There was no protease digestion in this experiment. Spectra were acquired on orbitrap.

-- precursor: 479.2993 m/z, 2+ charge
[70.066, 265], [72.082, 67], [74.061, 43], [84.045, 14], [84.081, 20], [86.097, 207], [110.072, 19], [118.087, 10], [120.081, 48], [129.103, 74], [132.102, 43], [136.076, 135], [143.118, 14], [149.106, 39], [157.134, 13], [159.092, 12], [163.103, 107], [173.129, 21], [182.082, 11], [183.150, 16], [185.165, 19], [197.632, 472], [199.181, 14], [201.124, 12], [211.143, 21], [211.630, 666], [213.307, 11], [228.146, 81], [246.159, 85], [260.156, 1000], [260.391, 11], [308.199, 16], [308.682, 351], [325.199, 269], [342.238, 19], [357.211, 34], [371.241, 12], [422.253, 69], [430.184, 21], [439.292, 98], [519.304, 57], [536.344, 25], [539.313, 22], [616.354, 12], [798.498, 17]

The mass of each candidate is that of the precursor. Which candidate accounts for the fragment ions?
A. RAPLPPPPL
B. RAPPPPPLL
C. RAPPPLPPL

Answer: B

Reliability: high
Fragment matches: immonium P (70.066) | immonium L/I (86.097) | y1 (132.102) | internal PL-CO (183.150) | internal PL (211.143) | b4²⁺ (211.630) | b2 (228.146) | b5²⁺ (260.156) | internal PPL (308.199) | b6²⁺ (308.682) | b3 (325.199) | y3 (342.238) | b7²⁺ (357.211) | b4 (422.253) | y4 (439.292) | b5 (519.304) | y5 (536.344) | b6 (616.354)